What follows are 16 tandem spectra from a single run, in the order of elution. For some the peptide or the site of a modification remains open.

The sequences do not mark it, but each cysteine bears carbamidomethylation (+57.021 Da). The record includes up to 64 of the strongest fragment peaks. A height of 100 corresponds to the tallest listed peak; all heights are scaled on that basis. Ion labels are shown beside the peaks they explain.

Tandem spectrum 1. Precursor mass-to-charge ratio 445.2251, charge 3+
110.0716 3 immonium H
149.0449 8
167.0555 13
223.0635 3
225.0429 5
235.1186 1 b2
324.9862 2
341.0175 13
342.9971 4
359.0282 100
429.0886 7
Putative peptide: HPTQDTASHLAR
Match confidence: 60%
Neutral mass: 1332.653 Da

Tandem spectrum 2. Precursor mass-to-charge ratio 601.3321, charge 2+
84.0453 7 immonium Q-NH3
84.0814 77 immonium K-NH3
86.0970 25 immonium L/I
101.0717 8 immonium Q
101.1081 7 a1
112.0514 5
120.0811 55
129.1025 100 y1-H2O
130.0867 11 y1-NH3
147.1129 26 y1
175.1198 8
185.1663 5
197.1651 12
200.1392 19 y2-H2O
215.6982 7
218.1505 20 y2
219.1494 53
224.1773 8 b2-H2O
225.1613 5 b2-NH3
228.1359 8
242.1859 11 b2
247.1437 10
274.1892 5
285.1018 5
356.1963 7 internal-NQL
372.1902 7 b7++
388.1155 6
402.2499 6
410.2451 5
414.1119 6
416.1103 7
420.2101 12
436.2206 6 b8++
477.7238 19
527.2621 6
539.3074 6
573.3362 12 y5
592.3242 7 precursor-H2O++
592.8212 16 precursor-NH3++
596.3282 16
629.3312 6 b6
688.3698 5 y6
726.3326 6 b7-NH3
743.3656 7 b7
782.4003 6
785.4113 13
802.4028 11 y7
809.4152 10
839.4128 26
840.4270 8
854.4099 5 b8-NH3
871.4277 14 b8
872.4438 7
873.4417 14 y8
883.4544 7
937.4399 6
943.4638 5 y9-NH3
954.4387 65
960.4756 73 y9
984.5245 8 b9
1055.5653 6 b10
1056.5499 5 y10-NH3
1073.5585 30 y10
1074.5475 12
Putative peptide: KLSANDNQLAK
Match confidence: 99%
Modifications: none | Monoisotopic mass: 1200.6463 Da | Intensity explained: 58% | Neutral mass: 1200.650 Da
Apparently also in the isolation window: FVDGGEGHQVR, 2+, precursor 600.79. Ions: y1 175.1198, b2 247.1437, y2 274.1892, y4 539.3074, y5 596.3282, y8 839.4128, y9 954.4387

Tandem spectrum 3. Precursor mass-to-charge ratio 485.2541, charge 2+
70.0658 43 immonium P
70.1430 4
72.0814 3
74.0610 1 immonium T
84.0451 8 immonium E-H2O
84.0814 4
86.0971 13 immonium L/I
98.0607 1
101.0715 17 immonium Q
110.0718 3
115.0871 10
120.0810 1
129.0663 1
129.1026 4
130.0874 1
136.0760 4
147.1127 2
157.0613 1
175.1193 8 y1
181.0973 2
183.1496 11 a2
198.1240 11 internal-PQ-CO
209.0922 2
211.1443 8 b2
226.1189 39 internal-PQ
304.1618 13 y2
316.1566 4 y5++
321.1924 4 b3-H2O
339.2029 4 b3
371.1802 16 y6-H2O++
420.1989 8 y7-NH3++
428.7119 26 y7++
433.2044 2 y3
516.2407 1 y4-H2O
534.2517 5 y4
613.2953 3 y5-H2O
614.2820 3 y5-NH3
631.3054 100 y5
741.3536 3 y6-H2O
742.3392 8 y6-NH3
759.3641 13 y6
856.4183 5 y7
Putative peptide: LPQPTEER
Match confidence: 99%
Modifications: none | Monoisotopic mass: 968.4927 Da | Intensity explained: 90% | Neutral mass: 968.494 Da

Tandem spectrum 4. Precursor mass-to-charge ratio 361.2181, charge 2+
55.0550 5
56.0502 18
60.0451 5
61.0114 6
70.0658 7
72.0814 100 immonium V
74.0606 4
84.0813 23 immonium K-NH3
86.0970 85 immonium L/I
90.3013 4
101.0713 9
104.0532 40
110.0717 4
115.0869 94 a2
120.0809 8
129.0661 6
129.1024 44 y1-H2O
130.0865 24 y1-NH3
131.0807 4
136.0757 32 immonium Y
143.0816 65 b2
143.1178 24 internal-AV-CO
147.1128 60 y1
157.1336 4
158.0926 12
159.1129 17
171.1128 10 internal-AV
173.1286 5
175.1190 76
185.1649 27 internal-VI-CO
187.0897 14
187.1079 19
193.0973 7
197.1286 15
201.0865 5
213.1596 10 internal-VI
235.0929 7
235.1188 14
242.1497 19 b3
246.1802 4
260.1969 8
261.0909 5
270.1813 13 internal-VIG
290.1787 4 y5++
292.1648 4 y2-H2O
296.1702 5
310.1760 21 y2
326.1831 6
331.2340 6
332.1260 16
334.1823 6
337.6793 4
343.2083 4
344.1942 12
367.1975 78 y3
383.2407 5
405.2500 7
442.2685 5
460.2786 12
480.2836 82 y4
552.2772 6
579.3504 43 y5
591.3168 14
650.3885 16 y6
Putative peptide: AAVIGYK
Match confidence: 90%
Modifications: none | Monoisotopic mass: 720.4170 Da | Intensity explained: 67% | Neutral mass: 720.422 Da

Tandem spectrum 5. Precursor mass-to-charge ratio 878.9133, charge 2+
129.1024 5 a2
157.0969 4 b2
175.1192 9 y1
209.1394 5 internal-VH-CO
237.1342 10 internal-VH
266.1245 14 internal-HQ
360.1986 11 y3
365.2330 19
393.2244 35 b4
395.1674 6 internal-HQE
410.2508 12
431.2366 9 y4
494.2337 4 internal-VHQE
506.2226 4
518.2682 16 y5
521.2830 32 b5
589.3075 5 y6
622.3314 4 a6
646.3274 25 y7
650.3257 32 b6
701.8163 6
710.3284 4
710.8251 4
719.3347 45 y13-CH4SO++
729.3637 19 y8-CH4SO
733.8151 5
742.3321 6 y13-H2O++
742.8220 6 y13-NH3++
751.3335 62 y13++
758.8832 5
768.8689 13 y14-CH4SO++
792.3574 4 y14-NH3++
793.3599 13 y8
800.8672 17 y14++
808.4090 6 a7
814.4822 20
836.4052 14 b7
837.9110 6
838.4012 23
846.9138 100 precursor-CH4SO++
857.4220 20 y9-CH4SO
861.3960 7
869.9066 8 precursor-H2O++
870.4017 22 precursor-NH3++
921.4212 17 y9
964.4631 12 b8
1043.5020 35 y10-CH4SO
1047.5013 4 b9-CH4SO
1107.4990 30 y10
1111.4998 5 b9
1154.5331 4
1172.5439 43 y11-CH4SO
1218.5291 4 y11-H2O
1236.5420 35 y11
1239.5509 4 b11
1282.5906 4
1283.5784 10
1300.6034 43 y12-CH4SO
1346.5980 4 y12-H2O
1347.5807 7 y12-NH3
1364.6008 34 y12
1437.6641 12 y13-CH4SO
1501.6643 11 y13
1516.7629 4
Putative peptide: GVVHQEWQM[Oxidation]GASAGQR
Match confidence: 99%
Modifications: oxidation on M9 | Monoisotopic mass: 1755.8111 Da | Intensity explained: 87% | Neutral mass: 1755.812 Da

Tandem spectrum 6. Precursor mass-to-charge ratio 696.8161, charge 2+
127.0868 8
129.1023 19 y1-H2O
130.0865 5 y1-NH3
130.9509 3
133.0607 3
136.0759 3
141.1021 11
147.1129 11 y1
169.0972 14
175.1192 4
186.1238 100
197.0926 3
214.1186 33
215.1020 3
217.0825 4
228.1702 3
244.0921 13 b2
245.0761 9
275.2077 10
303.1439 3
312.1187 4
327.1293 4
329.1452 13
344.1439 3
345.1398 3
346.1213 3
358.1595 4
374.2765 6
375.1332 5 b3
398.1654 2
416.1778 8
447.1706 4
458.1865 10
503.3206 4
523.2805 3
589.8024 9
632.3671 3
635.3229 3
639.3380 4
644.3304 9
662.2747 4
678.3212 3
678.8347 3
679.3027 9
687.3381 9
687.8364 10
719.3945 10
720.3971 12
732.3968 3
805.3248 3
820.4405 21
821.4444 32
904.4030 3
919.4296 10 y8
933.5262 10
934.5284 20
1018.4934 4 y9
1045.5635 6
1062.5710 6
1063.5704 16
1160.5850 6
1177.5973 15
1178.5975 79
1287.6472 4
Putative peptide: DQMVGQQAEQMK
Match confidence: 90%
Modifications: none | Monoisotopic mass: 1391.6173 Da | Intensity explained: 10% | Neutral mass: 1391.618 Da
Apparently also in the isolation window: NVDELTSEEVKK, 2+, precursor 695.86. Ions: b2 214.1186, y2 275.2077, b3 329.1452, y3 374.2765, b4 458.1865, y4 503.3206, y6 719.3945, y7 820.4405, y8 933.5262, y9 1062.5710, y10 1177.5973

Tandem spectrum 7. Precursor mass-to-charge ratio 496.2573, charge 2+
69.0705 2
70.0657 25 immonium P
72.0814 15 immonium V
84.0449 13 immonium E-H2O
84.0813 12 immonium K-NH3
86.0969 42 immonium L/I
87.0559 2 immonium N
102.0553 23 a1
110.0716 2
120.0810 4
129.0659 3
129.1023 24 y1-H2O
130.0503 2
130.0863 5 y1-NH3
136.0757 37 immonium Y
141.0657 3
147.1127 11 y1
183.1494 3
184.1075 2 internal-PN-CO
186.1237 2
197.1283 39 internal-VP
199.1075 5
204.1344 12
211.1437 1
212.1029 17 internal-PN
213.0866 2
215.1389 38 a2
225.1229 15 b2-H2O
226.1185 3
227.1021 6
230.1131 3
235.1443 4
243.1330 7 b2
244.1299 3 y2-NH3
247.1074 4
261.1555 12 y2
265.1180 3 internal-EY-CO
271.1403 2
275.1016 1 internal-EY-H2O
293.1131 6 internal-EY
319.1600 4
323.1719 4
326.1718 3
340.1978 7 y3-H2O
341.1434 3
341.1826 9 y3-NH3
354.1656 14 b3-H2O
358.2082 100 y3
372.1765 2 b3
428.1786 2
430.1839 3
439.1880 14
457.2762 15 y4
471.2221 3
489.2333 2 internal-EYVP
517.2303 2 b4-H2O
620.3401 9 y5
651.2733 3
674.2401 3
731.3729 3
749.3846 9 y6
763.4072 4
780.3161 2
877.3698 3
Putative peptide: ELEYVPNK
Match confidence: 99%
Modifications: none | Monoisotopic mass: 990.5022 Da | Intensity explained: 82% | Neutral mass: 990.500 Da

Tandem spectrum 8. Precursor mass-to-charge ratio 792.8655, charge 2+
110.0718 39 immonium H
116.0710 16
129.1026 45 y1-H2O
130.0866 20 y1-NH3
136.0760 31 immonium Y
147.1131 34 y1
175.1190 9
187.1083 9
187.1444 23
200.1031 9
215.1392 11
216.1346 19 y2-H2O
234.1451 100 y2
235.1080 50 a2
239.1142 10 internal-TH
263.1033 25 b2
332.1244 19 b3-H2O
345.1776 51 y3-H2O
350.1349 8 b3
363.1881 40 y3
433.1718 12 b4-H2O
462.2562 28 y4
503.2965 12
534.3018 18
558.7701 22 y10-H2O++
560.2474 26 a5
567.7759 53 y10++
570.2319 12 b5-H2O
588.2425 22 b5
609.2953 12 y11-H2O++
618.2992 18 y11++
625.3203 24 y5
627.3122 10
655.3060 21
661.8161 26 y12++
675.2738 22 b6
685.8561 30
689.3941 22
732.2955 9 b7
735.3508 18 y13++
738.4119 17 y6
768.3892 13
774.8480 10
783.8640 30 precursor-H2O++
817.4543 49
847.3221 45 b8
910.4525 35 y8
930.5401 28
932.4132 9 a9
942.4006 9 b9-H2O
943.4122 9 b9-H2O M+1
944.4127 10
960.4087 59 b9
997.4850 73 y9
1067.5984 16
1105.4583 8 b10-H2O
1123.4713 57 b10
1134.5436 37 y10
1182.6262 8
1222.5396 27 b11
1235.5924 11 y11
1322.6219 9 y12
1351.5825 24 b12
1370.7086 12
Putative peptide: DFSTHSGDIYVESK
Match confidence: 99%
Modifications: none | Monoisotopic mass: 1583.7104 Da | Intensity explained: 79% | Neutral mass: 1583.716 Da

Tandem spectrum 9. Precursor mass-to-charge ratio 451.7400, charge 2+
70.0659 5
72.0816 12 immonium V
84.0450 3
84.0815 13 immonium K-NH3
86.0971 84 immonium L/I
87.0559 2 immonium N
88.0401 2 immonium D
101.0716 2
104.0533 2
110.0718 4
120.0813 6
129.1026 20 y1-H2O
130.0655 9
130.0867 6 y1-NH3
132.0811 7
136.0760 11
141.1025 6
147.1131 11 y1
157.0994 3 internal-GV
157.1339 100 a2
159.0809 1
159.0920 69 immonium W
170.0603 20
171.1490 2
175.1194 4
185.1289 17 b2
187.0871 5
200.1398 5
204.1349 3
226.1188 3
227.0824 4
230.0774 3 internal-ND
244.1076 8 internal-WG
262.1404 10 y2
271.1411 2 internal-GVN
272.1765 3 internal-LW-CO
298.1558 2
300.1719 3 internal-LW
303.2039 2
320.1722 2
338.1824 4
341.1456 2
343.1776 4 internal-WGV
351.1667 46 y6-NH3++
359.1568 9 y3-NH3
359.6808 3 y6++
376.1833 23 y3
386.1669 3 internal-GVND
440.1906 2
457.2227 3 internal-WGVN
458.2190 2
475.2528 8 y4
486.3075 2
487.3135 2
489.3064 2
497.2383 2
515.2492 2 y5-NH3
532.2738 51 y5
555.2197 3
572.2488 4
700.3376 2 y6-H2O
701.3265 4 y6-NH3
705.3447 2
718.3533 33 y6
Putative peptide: ALWGVNDK
Match confidence: 99%
Modifications: none | Monoisotopic mass: 901.4658 Da | Intensity explained: 81% | Neutral mass: 901.465 Da

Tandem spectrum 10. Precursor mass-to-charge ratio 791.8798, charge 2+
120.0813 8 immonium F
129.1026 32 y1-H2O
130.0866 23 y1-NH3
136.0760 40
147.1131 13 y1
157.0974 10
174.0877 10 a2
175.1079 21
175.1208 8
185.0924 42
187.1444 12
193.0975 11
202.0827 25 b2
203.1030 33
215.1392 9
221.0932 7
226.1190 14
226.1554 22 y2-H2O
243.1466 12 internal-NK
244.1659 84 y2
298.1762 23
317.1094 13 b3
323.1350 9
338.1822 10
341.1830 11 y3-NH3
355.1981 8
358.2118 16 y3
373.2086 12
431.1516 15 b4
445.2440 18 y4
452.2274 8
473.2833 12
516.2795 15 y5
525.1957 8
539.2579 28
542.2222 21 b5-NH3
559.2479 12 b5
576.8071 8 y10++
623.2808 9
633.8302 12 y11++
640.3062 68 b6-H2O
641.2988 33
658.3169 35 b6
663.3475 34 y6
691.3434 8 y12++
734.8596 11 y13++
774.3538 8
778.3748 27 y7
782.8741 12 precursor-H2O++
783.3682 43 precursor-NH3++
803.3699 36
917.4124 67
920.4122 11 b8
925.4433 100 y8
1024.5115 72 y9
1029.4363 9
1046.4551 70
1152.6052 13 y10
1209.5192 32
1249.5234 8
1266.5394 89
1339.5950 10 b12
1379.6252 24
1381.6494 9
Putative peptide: NSDNKVFDFASNPK
Match confidence: 99%
Modifications: none | Monoisotopic mass: 1581.7423 Da | Intensity explained: 53% | Neutral mass: 1581.745 Da

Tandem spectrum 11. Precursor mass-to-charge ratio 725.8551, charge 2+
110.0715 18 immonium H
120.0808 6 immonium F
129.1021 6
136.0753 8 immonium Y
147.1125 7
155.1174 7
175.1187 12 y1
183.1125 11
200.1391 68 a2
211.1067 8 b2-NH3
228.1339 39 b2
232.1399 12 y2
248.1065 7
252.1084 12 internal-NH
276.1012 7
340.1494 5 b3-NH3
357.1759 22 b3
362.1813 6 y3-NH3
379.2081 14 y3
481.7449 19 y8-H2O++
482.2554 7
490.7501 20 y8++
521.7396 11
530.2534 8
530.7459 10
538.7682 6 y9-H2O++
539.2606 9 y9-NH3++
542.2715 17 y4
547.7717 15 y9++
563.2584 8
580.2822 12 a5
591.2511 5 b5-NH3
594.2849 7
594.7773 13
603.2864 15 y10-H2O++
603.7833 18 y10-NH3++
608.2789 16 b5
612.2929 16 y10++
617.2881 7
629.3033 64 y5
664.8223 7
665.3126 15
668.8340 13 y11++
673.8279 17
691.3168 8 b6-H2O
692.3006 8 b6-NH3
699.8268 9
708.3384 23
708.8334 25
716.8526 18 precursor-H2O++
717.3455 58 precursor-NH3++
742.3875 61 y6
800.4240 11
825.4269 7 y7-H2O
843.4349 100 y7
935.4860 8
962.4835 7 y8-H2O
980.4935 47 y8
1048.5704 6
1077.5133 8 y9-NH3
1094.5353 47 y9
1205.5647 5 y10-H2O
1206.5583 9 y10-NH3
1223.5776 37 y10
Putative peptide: NLENHTISYFGR
Match confidence: 99%
Modifications: none | Monoisotopic mass: 1449.7001 Da | Intensity explained: 79% | Neutral mass: 1449.696 Da

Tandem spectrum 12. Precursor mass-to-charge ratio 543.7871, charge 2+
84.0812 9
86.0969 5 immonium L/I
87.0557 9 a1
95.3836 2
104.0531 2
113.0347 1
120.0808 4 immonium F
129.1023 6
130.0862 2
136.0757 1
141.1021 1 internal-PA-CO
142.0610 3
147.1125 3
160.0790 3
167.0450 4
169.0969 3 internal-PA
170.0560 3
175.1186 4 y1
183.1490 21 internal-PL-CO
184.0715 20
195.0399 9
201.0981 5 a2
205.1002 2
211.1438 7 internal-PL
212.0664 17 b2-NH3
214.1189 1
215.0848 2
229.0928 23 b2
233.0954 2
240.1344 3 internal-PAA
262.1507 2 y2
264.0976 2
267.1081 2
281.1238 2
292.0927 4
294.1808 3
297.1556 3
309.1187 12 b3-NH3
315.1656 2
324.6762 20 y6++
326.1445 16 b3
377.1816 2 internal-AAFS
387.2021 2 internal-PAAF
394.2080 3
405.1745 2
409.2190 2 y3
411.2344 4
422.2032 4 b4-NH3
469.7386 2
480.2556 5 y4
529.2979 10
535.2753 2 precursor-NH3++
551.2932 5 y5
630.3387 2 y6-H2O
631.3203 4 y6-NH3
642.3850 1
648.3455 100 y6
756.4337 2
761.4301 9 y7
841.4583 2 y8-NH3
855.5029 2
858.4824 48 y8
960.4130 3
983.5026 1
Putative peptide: NNPLPAAFSR
Match confidence: 99%
Modifications: none | Monoisotopic mass: 1085.5618 Da | Intensity explained: 73% | Neutral mass: 1085.560 Da

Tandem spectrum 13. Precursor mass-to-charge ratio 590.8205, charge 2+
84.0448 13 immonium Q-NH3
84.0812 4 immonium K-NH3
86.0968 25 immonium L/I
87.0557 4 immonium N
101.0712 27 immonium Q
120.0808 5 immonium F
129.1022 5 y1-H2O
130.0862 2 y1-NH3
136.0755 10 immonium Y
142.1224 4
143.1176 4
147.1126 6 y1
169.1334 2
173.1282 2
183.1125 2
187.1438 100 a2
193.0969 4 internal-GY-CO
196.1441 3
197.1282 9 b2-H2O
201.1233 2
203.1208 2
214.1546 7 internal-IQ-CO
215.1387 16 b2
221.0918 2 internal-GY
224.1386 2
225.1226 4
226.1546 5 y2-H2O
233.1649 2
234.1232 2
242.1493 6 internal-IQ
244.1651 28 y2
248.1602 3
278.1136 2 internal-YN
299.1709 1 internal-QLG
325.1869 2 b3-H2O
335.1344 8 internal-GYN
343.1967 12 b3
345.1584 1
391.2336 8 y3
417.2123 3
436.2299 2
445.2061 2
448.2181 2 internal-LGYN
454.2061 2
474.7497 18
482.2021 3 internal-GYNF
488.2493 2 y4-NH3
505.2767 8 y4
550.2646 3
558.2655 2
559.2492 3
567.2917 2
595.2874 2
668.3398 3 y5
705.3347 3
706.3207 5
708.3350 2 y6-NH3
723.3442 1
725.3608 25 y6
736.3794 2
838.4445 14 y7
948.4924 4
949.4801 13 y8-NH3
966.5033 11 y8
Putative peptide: TIQLGYNFPK
Match confidence: 99%
Modifications: none | Monoisotopic mass: 1179.6288 Da | Intensity explained: 82% | Neutral mass: 1179.626 Da

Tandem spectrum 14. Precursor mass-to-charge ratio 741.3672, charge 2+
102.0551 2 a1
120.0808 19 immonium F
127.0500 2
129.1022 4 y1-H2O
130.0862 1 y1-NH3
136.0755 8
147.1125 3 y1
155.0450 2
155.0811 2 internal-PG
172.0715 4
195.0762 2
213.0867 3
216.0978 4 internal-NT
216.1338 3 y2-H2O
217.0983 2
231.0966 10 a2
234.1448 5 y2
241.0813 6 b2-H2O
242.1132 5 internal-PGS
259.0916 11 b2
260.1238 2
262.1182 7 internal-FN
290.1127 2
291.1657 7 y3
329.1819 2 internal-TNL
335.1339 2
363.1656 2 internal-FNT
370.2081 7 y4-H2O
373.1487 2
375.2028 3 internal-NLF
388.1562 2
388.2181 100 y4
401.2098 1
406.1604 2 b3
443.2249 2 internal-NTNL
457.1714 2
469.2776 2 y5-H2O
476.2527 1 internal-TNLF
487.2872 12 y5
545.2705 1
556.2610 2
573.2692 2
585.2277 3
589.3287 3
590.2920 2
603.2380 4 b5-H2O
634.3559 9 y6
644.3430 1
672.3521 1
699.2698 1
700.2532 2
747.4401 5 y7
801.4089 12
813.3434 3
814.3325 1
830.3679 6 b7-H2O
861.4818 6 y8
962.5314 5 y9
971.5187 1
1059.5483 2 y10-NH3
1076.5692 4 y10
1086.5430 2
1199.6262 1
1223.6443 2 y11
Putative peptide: EEFNTNLFVPGSK
Match confidence: 99%
Modifications: none | Monoisotopic mass: 1480.7198 Da | Intensity explained: 77% | Neutral mass: 1480.720 Da

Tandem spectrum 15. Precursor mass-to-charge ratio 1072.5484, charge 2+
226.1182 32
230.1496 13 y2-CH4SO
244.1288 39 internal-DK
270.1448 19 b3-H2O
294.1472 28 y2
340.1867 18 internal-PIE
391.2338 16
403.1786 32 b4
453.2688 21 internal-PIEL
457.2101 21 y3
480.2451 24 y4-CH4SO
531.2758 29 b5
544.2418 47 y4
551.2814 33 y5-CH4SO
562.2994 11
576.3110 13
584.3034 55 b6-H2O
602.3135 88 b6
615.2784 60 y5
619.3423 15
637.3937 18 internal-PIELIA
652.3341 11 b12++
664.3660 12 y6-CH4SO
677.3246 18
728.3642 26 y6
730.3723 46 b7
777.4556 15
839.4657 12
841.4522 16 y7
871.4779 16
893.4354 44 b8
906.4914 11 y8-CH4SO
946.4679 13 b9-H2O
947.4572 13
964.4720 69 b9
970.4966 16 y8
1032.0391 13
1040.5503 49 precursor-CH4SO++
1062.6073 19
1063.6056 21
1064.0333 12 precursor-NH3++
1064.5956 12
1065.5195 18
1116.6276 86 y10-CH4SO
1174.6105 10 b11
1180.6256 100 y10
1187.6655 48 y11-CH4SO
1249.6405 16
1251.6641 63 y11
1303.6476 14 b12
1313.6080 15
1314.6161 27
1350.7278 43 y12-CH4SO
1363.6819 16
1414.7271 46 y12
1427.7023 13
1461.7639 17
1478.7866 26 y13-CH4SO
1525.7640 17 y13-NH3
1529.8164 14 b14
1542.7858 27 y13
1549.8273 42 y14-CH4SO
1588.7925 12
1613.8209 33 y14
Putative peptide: SSIDKAQYAPIELIASYM[Oxidation]K
Match confidence: 99%
Modifications: oxidation on M18 | Monoisotopic mass: 2143.0871 Da | Intensity explained: 80% | Neutral mass: 2143.082 Da

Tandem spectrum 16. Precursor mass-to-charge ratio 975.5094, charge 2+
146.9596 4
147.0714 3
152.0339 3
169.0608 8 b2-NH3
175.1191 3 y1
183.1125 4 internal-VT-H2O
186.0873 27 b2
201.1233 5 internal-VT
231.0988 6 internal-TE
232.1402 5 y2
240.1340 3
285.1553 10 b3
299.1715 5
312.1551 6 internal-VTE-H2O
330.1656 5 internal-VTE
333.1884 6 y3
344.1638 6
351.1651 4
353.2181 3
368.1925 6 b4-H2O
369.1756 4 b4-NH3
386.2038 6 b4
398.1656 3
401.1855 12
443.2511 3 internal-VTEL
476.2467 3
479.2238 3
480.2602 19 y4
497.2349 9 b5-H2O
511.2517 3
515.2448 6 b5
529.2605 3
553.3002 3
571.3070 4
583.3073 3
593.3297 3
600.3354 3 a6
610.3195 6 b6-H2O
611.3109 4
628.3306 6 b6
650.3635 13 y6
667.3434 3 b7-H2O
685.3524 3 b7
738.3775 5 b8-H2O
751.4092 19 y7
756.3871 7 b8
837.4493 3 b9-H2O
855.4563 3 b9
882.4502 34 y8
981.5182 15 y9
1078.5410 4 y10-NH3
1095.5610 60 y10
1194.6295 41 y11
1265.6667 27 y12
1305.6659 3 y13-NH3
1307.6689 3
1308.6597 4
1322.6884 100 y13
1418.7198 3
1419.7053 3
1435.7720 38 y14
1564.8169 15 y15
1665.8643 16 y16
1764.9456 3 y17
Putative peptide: GQVTELGAVNVMTGIFTGR
Match confidence: 99%
Modifications: none | Monoisotopic mass: 1949.0040 Da | Intensity explained: 87% | Neutral mass: 1949.004 Da

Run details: Taxonomy: Segatella baroniae B14. Sample details: strain: B14; material: cells; medium: M2-B. Cleavage enzyme: trypsin. MS/MS on Q Exactive HF, fragmentation by HCD.